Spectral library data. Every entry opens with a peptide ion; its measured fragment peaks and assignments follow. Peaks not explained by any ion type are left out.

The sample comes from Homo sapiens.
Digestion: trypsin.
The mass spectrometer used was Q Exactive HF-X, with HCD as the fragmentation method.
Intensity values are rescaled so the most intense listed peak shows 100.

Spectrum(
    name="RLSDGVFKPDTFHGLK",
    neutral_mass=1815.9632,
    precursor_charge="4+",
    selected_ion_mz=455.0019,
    peaks=[(110.072, 36, "immonium H"), (120.081, 57, "immonium F"), (129.103, 100, "y(1)-18"), (130.087, 16, "y(1)-17"), (147.113, 12, "y(1)"), (227.644, 8, "y(4)^2+"), (276.171, 10, "FK internal"), (317.218, 14, "y(3)"), (397.219, 9, "y(10)^3+"), (457.740, 23, "y(8)^2+"), (472.253, 19, "b(4)"), (529.278, 46, "b(5)"), (599.813, 11, "b(11)-18^2+"), (600.344, 13, "a(6)"), (628.344, 10, "b(6)"), (775.403, 16, "b(7)"), (914.473, 25, "y(8)")]
)
Posterior probability: 99%

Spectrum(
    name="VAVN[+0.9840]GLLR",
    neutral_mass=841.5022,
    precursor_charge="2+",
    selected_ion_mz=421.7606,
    peaks=[(143.118, 92, "a(2)"), (171.113, 82, "b(2)"), (175.120, 18, "y(1)"), (187.108, 5, "VN[+0.9840]-28 internal"), (215.104, 6, "VN[+0.9840] internal"), (271.177, 7, "y(2)-17"), (286.140, 7, "AVN[+0.9840] internal"), (288.204, 6, "y(2)"), (385.209, 2, "b(4)"), (458.310, 71, "y(4)"), (556.313, 3, "y(5)-17"), (573.337, 78, "y(5)"), (672.406, 100, "y(6)"), (743.443, 52, "y(7)")]
)
Posterior probability: 99%